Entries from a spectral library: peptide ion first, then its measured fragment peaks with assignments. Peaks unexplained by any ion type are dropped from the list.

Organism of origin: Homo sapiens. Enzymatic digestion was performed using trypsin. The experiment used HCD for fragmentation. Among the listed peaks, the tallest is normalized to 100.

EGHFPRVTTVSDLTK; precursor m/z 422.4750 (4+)
110.071 13 immonium H
116.071 54 y2-NH3 2+
120.081 17 immonium F
129.102 100 y1-H2O
130.086 17 y1-NH3
147.113 31 y1
230.149 9 y2-H2O
248.160 28 y2
306.119 16 b3-H2O
324.129 14 b3
353.674 9 b6-H2O 2+
361.244 21 y3
453.186 8 b4-H2O
453.732 17 b8-H2O 2+
462.737 13 b8 2+
471.199 6 b4
476.270 17 y4
504.255 33 b9-H2O 2+
513.261 26 b9 2+
545.292 8 y5-H2O
555.324 7 int PRVTT
563.302 50 y5
654.389 15 int PRVTTV
Reliability: very strong, 99%

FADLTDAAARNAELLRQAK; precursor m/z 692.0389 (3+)
102.055 2 immonium E
120.081 93 immonium F
129.102 5 y1-H2O
130.086 3 y1-NH3
147.113 4 y1
191.117 45 a2
201.123 5 y2-NH3
219.112 28 b2
229.118 2 int DL
334.139 50 b3
419.228 8 a4
447.224 2 b4
548.273 2 b5
580.997 2 y16 3+
599.858 2 y10 2+
615.397 2 y5
619.339 3 y17 3+
635.378 4 y11 2+
670.891 8 y12 2+
686.035 2 parent-H2O 3+
697.407 2 y13-H2O 2+
697.900 4 y13-NH3 2+
706.409 36 y13 2+
728.474 4 y6
755.410 4 y14-NH3 2+
763.922 33 y14 2+
805.934 7 y15-NH3 2+
814.445 86 y15 2+
857.520 2 y7
861.977 2 y16-H2O 2+
862.475 5 y16-NH3 2+
870.987 36 y16 2+
919.500 6 y17-H2O 2+
928.500 100 y17 2+
955.008 4 y18-H2O 2+
955.510 5 y18-H2O 2+ 13C
964.018 38 y18 2+
Reliability: very strong, 99%

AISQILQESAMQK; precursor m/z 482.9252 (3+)
101.071 29 immonium Q
102.055 16 immonium E
104.053 12 immonium M
129.102 34 y1-H2O
130.086 14 y1-NH3
147.113 20 y1
157.133 100 a2
159.076 8 int SA
185.128 40 b2
199.180 8 int IL-CO
216.098 80 int SQ
227.175 7 int IL
242.149 13 int QI
257.161 10 y2-H2O
258.108 7 int QE
258.143 17 y2-NH3
260.106 9 int MQ
275.171 15 y2
311.171 7 int ISQ-H2O
329.181 34 int ISQ
382.208 14 b4-H2O
400.218 28 b4
402.188 12 y7-H2O 2+
406.211 24 y3
442.267 8 int ISQI
477.250 19 y4
485.309 8 a5
495.295 7 b5-H2O
496.277 9 b5-NH3
513.302 30 b5
564.280 36 y5
675.314 10 y6-H2O
693.322 43 y6
803.370 7 y7-H2O
804.354 30 y7-NH3
821.381 23 y7
934.464 19 y8
1047.552 12 y9
Reliability: very strong, 99%

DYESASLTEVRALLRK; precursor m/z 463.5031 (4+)
102.055 5 immonium E
129.102 2 y1-H2O
131.081 14 int SA-CO
136.075 20 immonium Y
159.076 9 int SA
173.128 9 int SL-CO
189.086 3 int ES-CO
199.071 6 int ES-H2O
201.123 3 int SL
217.082 2 int ES
231.097 3 int TE
246.107 2 int SAS
251.102 81 a2
261.087 4 b2-H2O
265.118 2 int YE-CO
279.097 16 b2
293.112 4 int YE
362.563 3 y9 3+
408.140 6 b3
428.297 26 y7 2+
429.273 2 y11 3+
477.161 4 b4-H2O
484.309 2 y8-NH3 2+
492.818 28 y8 2+
495.172 3 b4
534.338 4 y9-H2O 2+
534.829 8 y9-NH3 2+
543.342 100 y9 2+
548.198 3 b5-H2O
566.206 2 b5
590.879 5 y10-H2O 2+
599.884 32 y10 2+
634.395 15 y11-H2O 2+
643.400 44 y11 2+
653.242 3 b6
669.913 5 y12-H2O 2+
678.918 12 y12 2+
713.431 2 y13-H2O 2+
722.434 6 y13 2+
Reliability: very strong, 99%

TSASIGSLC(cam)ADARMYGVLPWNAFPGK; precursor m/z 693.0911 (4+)
120.081 9 immonium F
129.102 10 y1-H2O
133.043 8 immonium C(cam)
136.075 7 immonium Y
147.112 10 y1
159.076 6 int SA
159.091 8 immonium W
161.092 14 a2
171.076 20 b2-H2O
173.128 11 int SI-CO
189.086 18 b2
201.123 11 int SI
204.134 14 y2
242.113 21 b3-H2O
256.144 22 int PW-CO
260.124 7 b3
283.175 7 y3-H2O
284.138 26 int PW
301.186 100 y3
329.145 31 b4-H2O
333.155 5 int NAF
347.155 15 b4
372.165 6 int WNA
398.180 24 int PWN
442.228 15 b5-H2O
448.254 23 y4
458.736 84 y8 2+
469.218 29 int PWNA
499.250 5 b6-H2O
515.280 7 y9 2+
519.294 12 y5
586.284 5 b7-H2O
616.287 25 int PWNAF
633.335 34 y6
645.808 7 b13 2+
812.365 7 b16-H2O 2+
819.413 25 y7
821.369 7 b16 2+
916.465 79 y8
1026.993 5 y18 2+
Reliability: very strong, 99%